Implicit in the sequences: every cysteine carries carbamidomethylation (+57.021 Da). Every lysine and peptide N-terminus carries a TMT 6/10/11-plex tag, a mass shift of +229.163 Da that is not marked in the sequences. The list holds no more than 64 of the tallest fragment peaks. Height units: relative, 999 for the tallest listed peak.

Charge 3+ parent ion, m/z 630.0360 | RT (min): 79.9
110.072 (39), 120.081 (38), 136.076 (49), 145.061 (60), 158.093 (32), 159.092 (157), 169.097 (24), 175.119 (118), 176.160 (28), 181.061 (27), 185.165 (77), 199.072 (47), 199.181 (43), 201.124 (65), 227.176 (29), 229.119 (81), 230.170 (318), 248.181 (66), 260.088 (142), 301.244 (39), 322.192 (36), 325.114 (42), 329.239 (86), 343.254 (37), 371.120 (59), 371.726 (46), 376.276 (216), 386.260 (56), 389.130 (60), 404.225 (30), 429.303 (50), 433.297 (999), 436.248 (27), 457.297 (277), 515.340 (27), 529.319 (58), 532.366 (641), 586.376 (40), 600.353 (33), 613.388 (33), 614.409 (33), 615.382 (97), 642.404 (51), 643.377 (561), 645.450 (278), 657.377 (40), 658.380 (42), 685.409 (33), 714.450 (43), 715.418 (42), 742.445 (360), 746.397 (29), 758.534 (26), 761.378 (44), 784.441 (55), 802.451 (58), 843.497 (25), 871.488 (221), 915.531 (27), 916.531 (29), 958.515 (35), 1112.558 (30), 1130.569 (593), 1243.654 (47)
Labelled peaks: {"376.276": "y1", "433.297": "y2", "532.366": "y3", "645.450": "y4", "758.534": "y5", "329.239": "b1", "386.260": "b2", "457.297": "b3", "643.377": "b4", "742.445": "b5", "871.488": "b6", "958.515": "b7", "1130.569": "b9", "1243.654": "b10", "515.340": "y3-NH3", "1112.558": "b9-H2O", "301.244": "a1", "429.303": "a3", "615.382": "a4", "714.450": "a5", "843.497": "a6", "145.061": "SG internal", "199.181": "IL-CO internal", "201.124": "VE-CO internal", "227.176": "IL internal", "229.119": "VE internal", "260.088": "SGD internal", "389.130": "ESGD internal", "159.092": "imm W", "230.170": "whole tag"}
Suggested sequence: VGAWVESGDILVGK
Confidence in the match: 99%
PTMs: only the fixed ones
Molecular formula: C81[13C]8H144N18[15N]2O24
Monoisotopic mass: 1887.0871 Da
Matched intensity: 79%
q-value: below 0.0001
Neutral mass: 1887.086 Da
Residues the ladder does not order: G8-D9

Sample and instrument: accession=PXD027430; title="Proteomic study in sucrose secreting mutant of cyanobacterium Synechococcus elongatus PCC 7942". The specimen is from Synechococcus elongatus PCC 7942 = FACHB-805. Protease for the digest: trypsin. Spectrometer: Q Exactive HF.